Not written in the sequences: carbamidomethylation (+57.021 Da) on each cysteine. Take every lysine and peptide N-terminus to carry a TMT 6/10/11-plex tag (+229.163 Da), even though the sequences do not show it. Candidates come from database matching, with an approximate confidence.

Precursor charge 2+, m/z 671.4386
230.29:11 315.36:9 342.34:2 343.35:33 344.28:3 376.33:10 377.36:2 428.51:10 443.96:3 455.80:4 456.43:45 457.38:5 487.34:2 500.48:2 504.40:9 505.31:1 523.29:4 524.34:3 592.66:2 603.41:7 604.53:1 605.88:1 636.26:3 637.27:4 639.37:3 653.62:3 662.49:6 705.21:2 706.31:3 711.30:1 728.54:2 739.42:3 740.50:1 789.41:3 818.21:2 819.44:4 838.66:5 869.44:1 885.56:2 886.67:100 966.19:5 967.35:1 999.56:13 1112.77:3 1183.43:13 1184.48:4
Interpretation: LIPWVQK 0.99
Modified residues: only the fixed ones | Formula: C60[13C]8H110N12[15N]2O13 | Matched intensity: 75%
Marked peaks:
315.36	a1
343.35	b1
376.33	y1
377.36	y1 iso1
428.51	a2
443.96	y5^2
456.43	b2
457.38	b2 iso1
500.48	y6^2
504.40	y2
505.31	y2 iso1
603.41	y3
604.53	y3 iso1
662.49	precursor-H2O^2
739.42	b4
740.50	b4 iso1
789.41	y4
838.66	b5
886.67	y5
999.56	y6

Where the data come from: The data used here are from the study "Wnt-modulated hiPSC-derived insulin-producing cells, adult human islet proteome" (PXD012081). In terms of species, the sample is from Homo sapiens. Recorded for this sample: run type: fraction series; material: hiPSC-derived pancreatic endocrine cells and adult pancreatic islets (mixed in TMT pool); extract: basic pH reversed-phase peptide fraction. Protein digestion was performed with trypsin. Run on Orbitrap Fusion, fragmented with CID. Fragments were measured at unit resolution, so match them within 0.5 m/z.